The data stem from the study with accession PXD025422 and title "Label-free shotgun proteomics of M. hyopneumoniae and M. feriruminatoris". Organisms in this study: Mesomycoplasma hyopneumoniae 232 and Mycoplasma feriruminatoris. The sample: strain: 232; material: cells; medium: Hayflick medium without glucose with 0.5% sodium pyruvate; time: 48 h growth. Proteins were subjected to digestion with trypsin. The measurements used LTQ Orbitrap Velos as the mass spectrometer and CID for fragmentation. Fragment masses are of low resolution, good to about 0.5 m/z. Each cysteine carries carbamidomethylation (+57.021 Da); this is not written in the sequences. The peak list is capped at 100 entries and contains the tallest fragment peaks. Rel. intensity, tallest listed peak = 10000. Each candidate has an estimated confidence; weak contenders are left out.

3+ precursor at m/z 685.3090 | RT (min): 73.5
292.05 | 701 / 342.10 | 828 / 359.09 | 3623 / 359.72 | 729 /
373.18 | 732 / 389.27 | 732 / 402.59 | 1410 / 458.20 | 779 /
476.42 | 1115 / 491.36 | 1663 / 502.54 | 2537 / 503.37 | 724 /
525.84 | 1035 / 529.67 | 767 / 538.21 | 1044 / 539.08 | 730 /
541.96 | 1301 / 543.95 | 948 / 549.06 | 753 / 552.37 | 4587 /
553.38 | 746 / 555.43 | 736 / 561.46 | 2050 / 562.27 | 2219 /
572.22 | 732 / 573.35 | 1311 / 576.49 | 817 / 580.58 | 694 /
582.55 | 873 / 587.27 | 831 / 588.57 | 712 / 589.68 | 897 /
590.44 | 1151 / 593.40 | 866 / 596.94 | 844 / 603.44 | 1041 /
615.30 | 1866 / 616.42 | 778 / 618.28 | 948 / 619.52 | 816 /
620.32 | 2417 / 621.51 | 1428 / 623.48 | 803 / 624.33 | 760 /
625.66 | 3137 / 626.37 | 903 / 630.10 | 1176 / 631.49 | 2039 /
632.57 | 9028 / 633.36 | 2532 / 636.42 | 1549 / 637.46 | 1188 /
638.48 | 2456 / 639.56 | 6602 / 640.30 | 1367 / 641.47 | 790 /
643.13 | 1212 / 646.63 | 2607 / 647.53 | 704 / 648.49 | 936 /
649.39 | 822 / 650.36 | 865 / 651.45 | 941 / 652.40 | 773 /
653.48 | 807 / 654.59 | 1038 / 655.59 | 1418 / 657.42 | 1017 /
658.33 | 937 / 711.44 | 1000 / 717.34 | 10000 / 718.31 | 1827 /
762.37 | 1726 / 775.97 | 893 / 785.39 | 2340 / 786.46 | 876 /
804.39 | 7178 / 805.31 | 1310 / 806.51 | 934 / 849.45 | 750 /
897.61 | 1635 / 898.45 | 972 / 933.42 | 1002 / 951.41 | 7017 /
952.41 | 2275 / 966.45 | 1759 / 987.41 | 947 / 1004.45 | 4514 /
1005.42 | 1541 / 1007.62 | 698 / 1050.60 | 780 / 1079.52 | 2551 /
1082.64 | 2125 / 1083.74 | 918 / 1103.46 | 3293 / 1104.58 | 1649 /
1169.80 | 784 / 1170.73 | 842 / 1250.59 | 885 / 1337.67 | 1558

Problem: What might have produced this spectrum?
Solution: LENEEFNQVFSPESNDR
Chance of being right: 0.99

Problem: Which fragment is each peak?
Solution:
359.09 → y6^2
458.20 → a4
476.42 → y8^2
491.36 → y4
525.84 → y9^2
552.37 → b9^2
587.27 → a5
615.30 → b5
616.42 → b5 M+1
620.32 → y5
625.66 → b10^2
717.34 → y6
718.31 → y6 M+1
762.37 → b6
804.39 → y7
805.31 → y7 M+1
849.45 → y14^2
951.41 → y8
952.41 → y8 M+1
1004.45 → b8
1005.42 → b8 M+1
1050.60 → y9
1103.46 → b9
1104.58 → b9 M+1
1250.59 → b10
1337.67 → b11

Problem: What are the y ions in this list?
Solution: y4, y5, y6, y7, y8, y9 and y14.